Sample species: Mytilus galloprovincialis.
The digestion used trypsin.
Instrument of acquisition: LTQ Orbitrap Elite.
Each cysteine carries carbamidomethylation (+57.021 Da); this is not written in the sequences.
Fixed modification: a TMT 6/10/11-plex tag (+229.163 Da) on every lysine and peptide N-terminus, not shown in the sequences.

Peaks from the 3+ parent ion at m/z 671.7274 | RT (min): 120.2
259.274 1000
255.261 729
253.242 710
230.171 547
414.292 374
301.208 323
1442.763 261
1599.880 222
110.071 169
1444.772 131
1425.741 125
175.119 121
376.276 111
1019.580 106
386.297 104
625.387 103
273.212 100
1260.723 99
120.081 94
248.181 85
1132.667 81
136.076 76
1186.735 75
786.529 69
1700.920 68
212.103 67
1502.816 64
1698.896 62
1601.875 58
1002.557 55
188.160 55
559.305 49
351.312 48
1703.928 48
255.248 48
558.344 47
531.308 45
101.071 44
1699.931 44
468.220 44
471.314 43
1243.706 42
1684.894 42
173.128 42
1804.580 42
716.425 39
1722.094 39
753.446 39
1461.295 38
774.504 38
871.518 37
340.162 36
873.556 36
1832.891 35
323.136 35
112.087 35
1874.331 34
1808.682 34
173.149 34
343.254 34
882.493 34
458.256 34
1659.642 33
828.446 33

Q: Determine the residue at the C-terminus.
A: Arginine, R.

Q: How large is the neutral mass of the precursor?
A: The m/z less the proton mass (1.00728), all multiplied by 3, is 2012.160 Da.

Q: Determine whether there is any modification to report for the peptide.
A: The answer is no.

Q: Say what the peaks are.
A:
y1 +R: 175.119
y4 +KLE: 774.504
y6 +MN: 1019.580
y7 +I: 1132.667
y8 +Q: 1260.723
y10 +NQ: 1502.816
y11 +P: 1599.880
b1 +A: 301.208
b2 +I: 414.292
b4 +PN: 625.387
b5 +Q: 753.446
y5-NH3: 871.518
y6-NH3: 1002.557
y8-NH3: 1243.706
a1: 273.212
a2: 386.297
internal PNQ: 340.162
internal PNQQ: 468.220
immonium Q: 101.071
immonium R-NH3: 112.087
whole tag: 230.171

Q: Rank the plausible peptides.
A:
1) AIPNQQIMNKLER [0.99]